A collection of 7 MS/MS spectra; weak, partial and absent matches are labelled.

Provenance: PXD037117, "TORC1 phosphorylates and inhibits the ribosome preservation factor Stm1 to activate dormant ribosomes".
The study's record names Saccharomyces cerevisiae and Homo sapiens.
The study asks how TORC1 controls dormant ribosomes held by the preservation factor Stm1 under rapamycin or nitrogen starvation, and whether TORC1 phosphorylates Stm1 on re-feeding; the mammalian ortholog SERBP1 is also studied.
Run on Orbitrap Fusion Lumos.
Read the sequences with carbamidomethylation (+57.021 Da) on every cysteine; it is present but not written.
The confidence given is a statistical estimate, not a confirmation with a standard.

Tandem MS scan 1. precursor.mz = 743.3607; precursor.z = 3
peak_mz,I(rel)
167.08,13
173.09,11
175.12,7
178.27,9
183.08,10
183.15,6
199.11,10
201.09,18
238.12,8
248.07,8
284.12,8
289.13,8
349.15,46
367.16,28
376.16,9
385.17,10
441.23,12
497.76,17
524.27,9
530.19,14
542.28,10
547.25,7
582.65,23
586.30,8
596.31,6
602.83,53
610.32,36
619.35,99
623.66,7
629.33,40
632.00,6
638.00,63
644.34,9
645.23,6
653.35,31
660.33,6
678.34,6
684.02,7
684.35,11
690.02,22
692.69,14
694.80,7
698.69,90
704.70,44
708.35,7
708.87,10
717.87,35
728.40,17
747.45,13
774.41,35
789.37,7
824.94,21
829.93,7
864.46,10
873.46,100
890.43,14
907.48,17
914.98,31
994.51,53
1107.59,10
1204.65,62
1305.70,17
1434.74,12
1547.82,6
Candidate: EATT[Phospho]PTIETPISCKPSLFR
P(correct): 95%
Mods: phosphorylation on T4 | Molecular formula: C94H155N24O34PS | Precursor error: +0.3 ppm | Backbone bonds with an ion: 13 of 18
Matched peaks: [(175.12, "y1 +R"), (619.35, "y5"), (747.45, "y6 +K"), (907.48, "y7 +C"), (994.51, "y8 +S"), (497.76, "y8++"), (1107.59, "y9 +I"), (1204.65, "y10 +P"), (602.83, "y10++"), (1305.70, "y11 +T"), (653.35, "y11++"), (1434.74, "y12 +E"), (717.87, "y12++"), (1547.82, "y13 +I"), (774.41, "y13++"), (824.94, "y14++ +T"), (873.46, "y15++ +P"), (201.09, "b2 +EA"), (644.34, "y11-H2O++"), (708.87, "y12-H2O++"), (864.46, "y15-H2O++"), (914.98, "y16-H3PO4++"), (183.08, "b2-H2O"), (284.12, "b3-H2O"), (385.17, "b4-H3PO4"), (173.09, "a2"), (199.11, "PT internal"), (248.07, "SC internal"), (289.13, "CK internal"), (376.16, "SCK internal"), (441.23, "PTIE internal"), (542.28, "PTIET internal"), (586.30, "PISCK internal")]

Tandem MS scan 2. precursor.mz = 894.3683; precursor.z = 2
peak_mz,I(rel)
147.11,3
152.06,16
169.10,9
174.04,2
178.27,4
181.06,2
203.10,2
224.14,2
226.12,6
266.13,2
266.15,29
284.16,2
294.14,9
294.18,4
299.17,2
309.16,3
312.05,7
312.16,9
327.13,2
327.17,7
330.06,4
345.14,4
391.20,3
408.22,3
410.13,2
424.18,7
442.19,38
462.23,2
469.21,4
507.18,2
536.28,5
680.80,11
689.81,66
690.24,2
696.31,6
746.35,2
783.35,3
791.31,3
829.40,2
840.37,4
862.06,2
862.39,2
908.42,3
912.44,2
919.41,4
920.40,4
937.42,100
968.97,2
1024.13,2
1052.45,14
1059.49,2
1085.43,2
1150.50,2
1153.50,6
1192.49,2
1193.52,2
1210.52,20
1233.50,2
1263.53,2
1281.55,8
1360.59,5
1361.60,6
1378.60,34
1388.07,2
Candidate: [Acetyl]-SS[Phospho]IPAGTDPGSCGANFK
P(correct): 60%
Other candidates: [Acetyl]-S[Phospho]SIPAGTDPGSCGANFK 40%
The peaks do not settle the modification site.
Matched peaks (best match): [(147.11, "y1 +K"), (294.18, "y2 +F"), (408.22, "y3 +N"), (536.28, "y5 +GA"), (696.31, "y6 +C"), (783.35, "y7 +S"), (840.37, "y8 +G"), (937.42, "y9 +P"), (469.21, "y9++"), (1052.45, "y10 +D"), (1153.50, "y11 +T"), (1210.52, "y12 +G"), (1281.55, "y13 +A"), (1378.60, "y14 +P"), (689.81, "y14++"), (746.35, "y15++ +I"), (410.13, "b3 +[Acetyl]-SS[Phospho]I"), (507.18, "b4 +P"), (391.20, "y3-NH3"), (462.23, "y4-NH3"), (919.41, "y9-H2O"), (920.40, "y9-NH3"), (1263.53, "y13-H2O"), (1360.59, "y14-H2O"), (680.80, "y14-H2O++"), (312.16, "b3-H3PO4"), (169.10, "PA internal"), (226.12, "PAG internal"), (327.17, "PAGT internal"), (345.14, "AGTD internal"), (442.19, "PAGTD internal"), (1361.60, "y14-H2O isotope")]

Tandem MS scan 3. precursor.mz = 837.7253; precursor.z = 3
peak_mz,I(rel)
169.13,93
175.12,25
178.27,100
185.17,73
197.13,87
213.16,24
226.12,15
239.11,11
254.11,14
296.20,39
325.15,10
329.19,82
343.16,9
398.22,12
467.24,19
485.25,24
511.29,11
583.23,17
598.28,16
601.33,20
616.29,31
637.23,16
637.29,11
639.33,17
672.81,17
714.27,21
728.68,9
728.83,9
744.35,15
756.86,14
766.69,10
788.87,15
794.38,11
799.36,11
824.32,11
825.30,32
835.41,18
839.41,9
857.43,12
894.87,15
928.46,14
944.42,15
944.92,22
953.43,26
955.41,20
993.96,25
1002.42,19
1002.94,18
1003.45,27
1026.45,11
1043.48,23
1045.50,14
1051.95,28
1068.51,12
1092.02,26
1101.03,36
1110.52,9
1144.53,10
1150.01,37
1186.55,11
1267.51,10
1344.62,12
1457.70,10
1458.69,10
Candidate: IVPVVSQSECKEEALQMSS[Phospho]PGR
P(correct): 95%
Mods: phosphorylation on S19 | Molecular formula: C101H172N29O39PS2 | Precursor error: -0.2 ppm | Backbone bonds with an ion: 10 of 21
Matched peaks: [(175.12, "y1 +R"), (329.19, "y3 +PG"), (583.23, "y5 +SS[Phospho]"), (714.27, "y6 +M"), (955.41, "y8 +LQ"), (1026.45, "y9 +A"), (894.87, "y15++"), (1002.42, "y17++ +SQ"), (1051.95, "y18++ +V"), (1150.01, "y20++ +PV"), (213.16, "b2 +IV"), (398.22, "y4-H3PO4"), (485.25, "y5-H3PO4"), (616.29, "y6-H3PO4"), (744.35, "y7-H3PO4"), (824.32, "y7-H2O"), (825.30, "y7-NH3"), (857.43, "y8-H3PO4"), (928.46, "y9-H3PO4"), (1186.55, "y11-H3PO4"), (1267.51, "y11-NH3"), (953.43, "y17-H3PO4++"), (1101.03, "y20-H3PO4++"), (185.17, "a2"), (169.13, "VP-CO internal"), (197.13, "VP internal"), (296.20, "VPV internal"), (511.29, "PVVSQ internal"), (1002.94, "y17++ isotope"), (1003.45, "y17++ 2nd isotope")]

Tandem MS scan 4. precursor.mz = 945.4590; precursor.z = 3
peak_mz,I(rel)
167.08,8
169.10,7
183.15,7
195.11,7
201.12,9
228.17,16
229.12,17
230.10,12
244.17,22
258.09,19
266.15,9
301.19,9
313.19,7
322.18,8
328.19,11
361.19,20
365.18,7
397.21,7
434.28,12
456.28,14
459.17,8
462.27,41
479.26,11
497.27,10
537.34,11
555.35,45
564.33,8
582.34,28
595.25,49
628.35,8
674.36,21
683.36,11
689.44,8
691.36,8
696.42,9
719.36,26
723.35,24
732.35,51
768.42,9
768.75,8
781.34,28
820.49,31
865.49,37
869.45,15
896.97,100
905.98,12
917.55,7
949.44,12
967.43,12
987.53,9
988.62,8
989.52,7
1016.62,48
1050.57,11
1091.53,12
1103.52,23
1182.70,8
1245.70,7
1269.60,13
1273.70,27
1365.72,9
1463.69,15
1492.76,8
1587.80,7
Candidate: VEVKVPPAPVPCPPPS[Phospho]PGPSAVPSS[Phospho]PK
P(correct): 95%
Mods: phosphorylation on S16 and phosphorylation on S25 | Molecular formula: C122H198N30O41P2S | Precursor error: +0.9 ppm | Backbone bonds with an ion: 12 of 26
Matched peaks: [(244.17, "y2 +PK"), (595.25, "y5 +PSS[Phospho]"), (949.44, "y9"), (1103.52, "y11 +PG"), (781.34, "y15++"), (229.12, "b2 +VE"), (328.19, "b3 +V"), (456.28, "b4 +K"), (555.35, "b5 +V"), (820.49, "b8 +PPA"), (917.55, "b9 +P"), (1016.62, "b10 +V"), (1273.70, "b12 +PC"), (313.19, "y3-H3PO4"), (497.27, "y5-H3PO4"), (1269.60, "y13-H3PO4"), (1463.69, "y15-H3PO4"), (732.35, "y15-H3PO4++"), (1091.53, "y22-H3PO4++"), (537.34, "b5-H2O"), (628.35, "b12-H2O++"), (201.12, "a2"), (988.62, "a10"), (1245.70, "a12"), (169.10, "PA internal"), (195.11, "PP internal"), (228.17, "VK internal"), (230.10, "PC-CO internal"), (258.09, "PC internal"), (266.15, "PPA internal"), (459.17, "PPPS[Phospho] internal"), (462.27, "PPAPV internal")]

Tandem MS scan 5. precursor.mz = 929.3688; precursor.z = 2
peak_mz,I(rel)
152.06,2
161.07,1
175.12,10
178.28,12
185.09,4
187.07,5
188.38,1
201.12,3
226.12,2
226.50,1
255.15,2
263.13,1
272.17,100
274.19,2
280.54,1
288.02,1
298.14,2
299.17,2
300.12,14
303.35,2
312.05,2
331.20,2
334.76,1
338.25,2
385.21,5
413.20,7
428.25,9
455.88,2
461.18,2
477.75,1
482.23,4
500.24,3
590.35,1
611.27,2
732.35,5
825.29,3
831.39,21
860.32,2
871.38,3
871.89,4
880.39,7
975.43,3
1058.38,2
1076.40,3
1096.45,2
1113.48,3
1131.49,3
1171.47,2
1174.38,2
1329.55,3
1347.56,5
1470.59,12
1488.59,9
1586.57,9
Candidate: [Acetyl]-AADISES[Phospho]SGADCKGDPR
P(correct): 55%
Other candidates: [Acetyl]-AADISESS[Phospho]GADCKGDPR 40%
The peaks do not settle the modification site.
Matched peaks (best match): [(175.12, "y1 +R"), (272.17, "y2 +P"), (732.35, "y6"), (975.43, "y9 +GAD"), (185.09, "b2 +[Acetyl]-AA"), (300.12, "b3 +D"), (413.20, "b4 +I"), (500.24, "b5 +S"), (1586.57, "b15"), (255.15, "y2-NH3"), (1131.49, "y11-H3PO4"), (1347.56, "y13-H3PO4"), (482.23, "b5-H2O"), (611.27, "b6-H2O"), (1488.59, "b15-H3PO4"), (385.21, "a4"), (187.07, "AD internal"), (201.12, "IS internal"), (461.18, "DCKG internal")]

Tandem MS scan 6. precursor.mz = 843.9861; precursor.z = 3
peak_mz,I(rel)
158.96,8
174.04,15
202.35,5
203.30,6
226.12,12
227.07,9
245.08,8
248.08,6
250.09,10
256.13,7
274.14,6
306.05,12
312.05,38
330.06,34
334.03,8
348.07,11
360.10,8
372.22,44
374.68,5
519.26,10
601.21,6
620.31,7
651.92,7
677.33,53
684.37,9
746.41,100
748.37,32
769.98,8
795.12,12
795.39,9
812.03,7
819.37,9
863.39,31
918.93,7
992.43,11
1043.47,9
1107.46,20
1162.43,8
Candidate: not identified

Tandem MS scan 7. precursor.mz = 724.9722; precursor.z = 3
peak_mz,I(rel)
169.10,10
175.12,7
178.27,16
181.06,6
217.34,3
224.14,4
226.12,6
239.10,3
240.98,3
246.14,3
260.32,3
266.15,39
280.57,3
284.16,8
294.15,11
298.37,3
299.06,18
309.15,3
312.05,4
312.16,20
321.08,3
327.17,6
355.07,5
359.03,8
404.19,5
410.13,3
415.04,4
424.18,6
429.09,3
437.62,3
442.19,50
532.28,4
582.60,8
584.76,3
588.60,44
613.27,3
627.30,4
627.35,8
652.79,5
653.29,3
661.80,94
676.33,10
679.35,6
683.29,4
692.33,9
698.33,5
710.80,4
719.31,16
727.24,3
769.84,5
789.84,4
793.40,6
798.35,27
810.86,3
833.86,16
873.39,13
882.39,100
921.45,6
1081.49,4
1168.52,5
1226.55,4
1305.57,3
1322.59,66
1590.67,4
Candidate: [Acetyl]-S[Phospho]SIPAGTDPGSCGANFKNDR
P(correct): 50%
Other candidates: [Acetyl]-SS[Phospho]IPAGTDPGSCGANFKNDR 50%
The peaks do not settle the modification site.
Matched peaks (best match): [(175.12, "y1 +R"), (404.19, "y3 +ND"), (532.28, "y4 +K"), (679.35, "y5 +F"), (793.40, "y6 +N"), (921.45, "y8 +GA"), (1081.49, "y9 +C"), (1168.52, "y10 +S"), (584.76, "y10++"), (613.27, "y11++ +G"), (1322.59, "y12 +P"), (661.80, "y12++"), (719.31, "y13++ +D"), (769.84, "y14++ +T"), (798.35, "y15++ +G"), (833.86, "y16++ +A"), (882.39, "y17++ +P"), (588.60, "y17+++"), (410.13, "b3 +[Acetyl]-S[Phospho]SI"), (1305.57, "y12-NH3"), (652.79, "y12-H2O++"), (653.29, "y12-NH3++"), (710.80, "y13-NH3++"), (789.84, "y15-NH3++"), (873.39, "y17-H2O++"), (312.16, "b3-H3PO4"), (169.10, "PA internal"), (226.12, "PAG internal"), (327.17, "PAGT internal"), (442.19, "PAGTD internal")]